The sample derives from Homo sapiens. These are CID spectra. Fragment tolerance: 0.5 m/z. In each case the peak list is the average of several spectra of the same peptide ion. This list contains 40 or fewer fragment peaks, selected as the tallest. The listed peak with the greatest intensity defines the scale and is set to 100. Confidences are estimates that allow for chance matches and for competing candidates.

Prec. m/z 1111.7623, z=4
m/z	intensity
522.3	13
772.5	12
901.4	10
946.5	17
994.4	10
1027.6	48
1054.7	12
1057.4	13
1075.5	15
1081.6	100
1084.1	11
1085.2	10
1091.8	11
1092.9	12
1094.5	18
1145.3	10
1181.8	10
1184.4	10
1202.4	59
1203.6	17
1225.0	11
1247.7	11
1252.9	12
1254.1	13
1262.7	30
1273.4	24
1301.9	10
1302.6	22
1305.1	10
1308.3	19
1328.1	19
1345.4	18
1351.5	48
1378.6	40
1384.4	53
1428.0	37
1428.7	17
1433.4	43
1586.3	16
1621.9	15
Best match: ETPSGFTVDDVIQTGVDNPGHPFIMTVGC(+57.02)VAGDEESYEVFK, probability 90%
Chemical formula: C195H291N47O68S2
Monoisotopic mass: 4443.0199 Da
Share of listed intensity explained: 36%
Protein match: Creatine kinase M-type (CKM, P06732)
Location: 46-86
Order taken from the database: E1-H21, P22-I24, G28-V30, D33-E34, S36-Y37, E38-K41
Fragment assignments:
522.3	13	y4
772.5	12	y6
901.4	10	y7
946.5	17	none
994.4	10	none
1027.6	48	none
1054.7	12	none
1057.4	13	none
1075.5	15	none
1081.6	100	none
1084.1	11	b21^2
1085.2	10	none
1091.8	11	none
1092.9	12	none
1094.5	18	none
1145.3	10	y9
1181.8	10	none
1184.4	10	y10-H2O
1202.4	59	y10
1203.6	17	y10 13C
1225.0	11	none
1247.7	11	none
1252.9	12	none
1254.1	13	none
1262.7	30	b24^2
1273.4	24	y11
1301.9	10	none
1302.6	22	none
1305.1	10	none
1308.3	19	none
1328.1	19	b25^2
1345.4	18	none
1351.5	48	none
1378.6	40	b26^2
1384.4	53	none
1428.0	37	b27^2
1428.7	17	none
1433.4	43	none
1586.3	16	b30^2
1621.9	15	b31^2